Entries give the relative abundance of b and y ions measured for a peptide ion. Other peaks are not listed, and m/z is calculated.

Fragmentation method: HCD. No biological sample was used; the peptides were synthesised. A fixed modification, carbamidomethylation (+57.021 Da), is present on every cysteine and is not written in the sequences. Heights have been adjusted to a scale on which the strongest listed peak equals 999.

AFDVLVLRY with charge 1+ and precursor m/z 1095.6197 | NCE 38
219.113|165 [b2]
334.140|999 [b3]
338.182|65 [y2]
433.208|521 [b4]
451.266|72 [y3]
546.292|250 [b5]
645.361|75 [b6]
663.419|31 [y5]
762.487|518 [y6]
914.546|58 [b8]

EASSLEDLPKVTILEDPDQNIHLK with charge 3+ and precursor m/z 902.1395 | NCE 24
147.113|250 [y1]
260.197|148 [y2]
397.256|257 [y3]
482.764|921 [y8²⁺]
540.278|281 [y9²⁺]
604.799|180 [y10²⁺]
661.341|273 [y11²⁺]
845.389|123 [b8]
870.949|237 [b16²⁺]
930.515|391 [y16²⁺]
964.521|999 [y8]
987.057|229 [y17²⁺]
1044.570|207 [y18²⁺]
1079.548|416 [y9]
1109.092|495 [y19²⁺]
1165.634|160 [y20²⁺]
1208.591|395 [y10]
1252.666|293 [y22²⁺]
1321.675|303 [y11]

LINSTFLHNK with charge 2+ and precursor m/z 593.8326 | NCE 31
147.113|28 [y1]
227.175|329 [b2]
261.156|140 [y2]
329.687|4 [y5²⁺]
341.218|85 [b3]
380.211|39 [y6²⁺]
398.215|292 [y3]
423.727|34 [y7²⁺]
428.250|13 [b4]
480.749|178 [y8²⁺]
511.299|131 [y4]
537.291|122 [y9²⁺]
658.367|161 [y5]
676.366|9 [b6]
759.415|167 [y6]
789.451|3 [b7]
846.447|272 [y7]
960.490|999 [y8]
1040.552|11 [b9]
1073.574|62 [y9]

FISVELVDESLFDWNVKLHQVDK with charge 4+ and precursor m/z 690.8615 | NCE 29
147.113|82 [y1]
261.160|158 [b2]
348.192|31 [b3]
361.208|31 [y3]
489.267|46 [y4]
576.303|74 [b5]
626.326|86 [y5]
633.851|105 [y10²⁺]
658.330|26 [y16³⁺]
689.387|78 [b6]
691.353|999 [y17³⁺]
739.410|50 [y6]
764.899|363 [y12²⁺]
821.441|130 [y13²⁺]
864.957|188 [y14²⁺]
867.505|42 [y7]
903.482|43 [b8]
929.478|108 [y15²⁺]
966.573|25 [y8]
986.992|268 [y16²⁺]
1032.525|28 [b9]
1036.526|126 [y17²⁺]
1080.616|25 [y9]
1093.068|36 [y18²⁺]
1157.589|76 [y19²⁺]

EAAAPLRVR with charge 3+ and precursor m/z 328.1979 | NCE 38
175.119|416 [y1]
215.648|24 [y3²⁺]
272.190|122 [y4²⁺]
274.187|160 [y2]
320.716|999 [y5²⁺]
356.235|502 [y6²⁺]
391.753|329 [y7²⁺]
427.272|33 [y8²⁺]
430.288|34 [y3]
543.373|68 [y4]
640.425|173 [y5]
711.462|24 [y6]

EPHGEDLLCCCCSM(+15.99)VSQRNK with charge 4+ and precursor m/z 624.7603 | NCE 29
147.113|46 [y1]
261.156|29 [y2]
389.672|51 [b7²⁺]
417.257|40 [y3]
421.183|16 [b4]
429.186|25 [y10³⁺]
446.214|39 [b8²⁺]
482.530|58 [y11³⁺]
483.245|22 [y8²⁺]
535.873|221 [y12³⁺]
545.315|42 [y4]
550.226|48 [b5]
563.261|111 [y9²⁺]
573.568|49 [y13³⁺]
632.347|116 [y5]
643.276|275 [y10²⁺]
723.291|642 [y11²⁺]
731.416|49 [y6]
778.337|537 [b7]
803.307|999 [y12²⁺]
859.849|72 [y13²⁺]
878.451|21 [y7]
891.421|201 [b8]
965.483|29 [y8]
1051.451|26 [b9]

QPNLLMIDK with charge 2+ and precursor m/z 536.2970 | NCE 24
147.113|152 [y1]
226.119|21 [b2]
262.140|388 [y2]
375.224|285 [y3]
423.741|54 [y7²⁺]
472.268|48 [y8²⁺]
506.264|861 [y4]
619.348|999 [y5]
732.432|122 [y6]
846.475|194 [y7]